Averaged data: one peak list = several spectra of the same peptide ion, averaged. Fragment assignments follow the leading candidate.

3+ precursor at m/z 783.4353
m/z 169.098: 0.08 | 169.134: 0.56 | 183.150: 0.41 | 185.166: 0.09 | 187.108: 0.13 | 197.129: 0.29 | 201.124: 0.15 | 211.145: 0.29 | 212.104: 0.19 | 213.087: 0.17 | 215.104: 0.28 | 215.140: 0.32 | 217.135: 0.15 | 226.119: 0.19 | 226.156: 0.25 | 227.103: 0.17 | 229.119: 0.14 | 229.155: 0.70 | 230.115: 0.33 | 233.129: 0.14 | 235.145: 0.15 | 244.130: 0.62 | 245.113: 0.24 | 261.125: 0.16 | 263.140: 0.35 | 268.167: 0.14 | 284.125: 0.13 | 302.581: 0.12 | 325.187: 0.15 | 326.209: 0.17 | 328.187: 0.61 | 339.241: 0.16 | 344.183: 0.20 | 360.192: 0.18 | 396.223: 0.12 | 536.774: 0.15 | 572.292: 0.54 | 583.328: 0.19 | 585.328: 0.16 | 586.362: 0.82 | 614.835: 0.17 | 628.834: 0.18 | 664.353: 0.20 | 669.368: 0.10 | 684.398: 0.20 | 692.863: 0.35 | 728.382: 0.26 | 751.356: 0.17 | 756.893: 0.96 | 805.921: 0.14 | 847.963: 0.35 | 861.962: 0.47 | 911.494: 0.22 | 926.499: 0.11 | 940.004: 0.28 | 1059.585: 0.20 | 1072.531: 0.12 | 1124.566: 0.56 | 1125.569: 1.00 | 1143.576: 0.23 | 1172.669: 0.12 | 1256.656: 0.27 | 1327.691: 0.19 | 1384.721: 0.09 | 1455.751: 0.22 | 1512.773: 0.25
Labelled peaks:
| m/z | ion |
|---|---|
| 226.119 | int. AGP |
| 235.145 | a2 |
| 263.140 | b2 |
| 268.167 | int. GPL |
| 536.774 | b9++ |
| 572.292 | b10++ |
| 628.834 | b11++ |
| 664.353 | b12++ |
| 692.863 | b13++ |
| 728.382 | b14++ |
| 756.893 | b15++ |
| 861.962 | b17++ |
| 911.494 | b18++ |
| 940.004 | b19++ |
| 1072.531 | b9 |
| 1125.569 | b10-H2O |
| 1143.576 | b10 |
| 1256.656 | b11 |
| 1327.691 | b12 |
| 1384.721 | b13 |
| 1455.751 | b14 |
| 1512.773 | b15 |
Assignment: YVLFGHHFAAIAGAGPLVGPVLAA
Estimated probability: 90%
Formula: C114H170N28O26 | Explained intensity: 38% | Protein match: Pyruvate/proton symporter BtsT (btsT, P39396) | Protein positions: 88-111 | Taxon: Escherichia coli | Order taken from the database: Y1-V2, L3-A9, P16-L17, P20-A24

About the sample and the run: Organism of origin: Escherichia coli. The data were collected using HCD fragmentation.